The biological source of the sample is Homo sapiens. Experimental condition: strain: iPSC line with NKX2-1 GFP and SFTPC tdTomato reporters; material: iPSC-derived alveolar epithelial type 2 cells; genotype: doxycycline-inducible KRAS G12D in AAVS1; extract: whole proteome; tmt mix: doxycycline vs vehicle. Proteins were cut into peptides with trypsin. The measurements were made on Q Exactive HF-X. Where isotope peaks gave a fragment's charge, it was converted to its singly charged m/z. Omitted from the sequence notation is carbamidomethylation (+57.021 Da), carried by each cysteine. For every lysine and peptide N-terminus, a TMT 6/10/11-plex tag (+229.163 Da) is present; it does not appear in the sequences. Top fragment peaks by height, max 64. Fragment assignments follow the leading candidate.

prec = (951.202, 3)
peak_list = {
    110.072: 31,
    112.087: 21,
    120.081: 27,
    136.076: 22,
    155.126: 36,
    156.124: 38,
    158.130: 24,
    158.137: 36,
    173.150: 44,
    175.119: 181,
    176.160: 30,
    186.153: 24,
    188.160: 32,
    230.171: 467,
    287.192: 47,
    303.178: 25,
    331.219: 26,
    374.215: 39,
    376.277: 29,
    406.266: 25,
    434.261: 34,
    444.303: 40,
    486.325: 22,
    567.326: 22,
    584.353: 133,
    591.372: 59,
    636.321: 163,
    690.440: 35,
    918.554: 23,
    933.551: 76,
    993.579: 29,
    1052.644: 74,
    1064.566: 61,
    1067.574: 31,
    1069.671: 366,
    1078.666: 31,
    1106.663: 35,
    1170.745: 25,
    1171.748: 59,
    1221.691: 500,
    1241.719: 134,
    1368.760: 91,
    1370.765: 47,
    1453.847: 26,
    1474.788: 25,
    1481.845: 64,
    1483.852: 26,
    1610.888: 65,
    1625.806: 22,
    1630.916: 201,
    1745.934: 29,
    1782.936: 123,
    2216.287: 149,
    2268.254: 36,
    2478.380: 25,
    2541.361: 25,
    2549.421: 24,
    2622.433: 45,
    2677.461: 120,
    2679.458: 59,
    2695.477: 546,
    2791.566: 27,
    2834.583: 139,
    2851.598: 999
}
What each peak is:
y_1 +R	175.119
y_2 +Q	303.178
y_3 +A	374.215
y_5 +PL	584.353
y_7 +QK	1069.671
y_9 +GD	1241.719
y_10 +E	1370.765
y_11 +L	1483.852
y_12 +F	1630.916
y_13 +D	1745.934
y_15 +KL	2216.287
b_1 +G	287.192
b_2 +F	434.261
b_4 +SD	636.321
b_5 +K	993.579
b_6 +L	1106.663
b_7 +D	1221.691
b_8 +F	1368.760
b_9 +L	1481.845
b_10 +E	1610.888
b_12 +GD	1782.936
b_14 +QK	2268.254
b_16 +PL	2478.380
b_17 +A	2549.421
y_5-NH3	567.326
y_7-NH3	1052.644
a_2	406.266
a_6	1078.666
a_9	1453.847
p	2851.598
internal-QK	486.325
R-NH3 immonium	112.087
F immonium	120.081
tag ion	230.171
Proposed peptides:
1. GFSDKLDFLEGDQKPLAQR: 0.99
PTMs: only the fixed ones; Molecular formula: C120[13C]12H210N29[15N]3O37; Explained intensity: 71%; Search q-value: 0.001; Protein: Probable rRNA-processing protein EBP2 (EBNA1BP2, Q99848); Position in protein: 205-223; Organism: Homo sapiens; Measured neutral mass: 2850.584 Da; Residues the ladder does not order: S3-D4, G11-D12, Q13-K14, P15-L16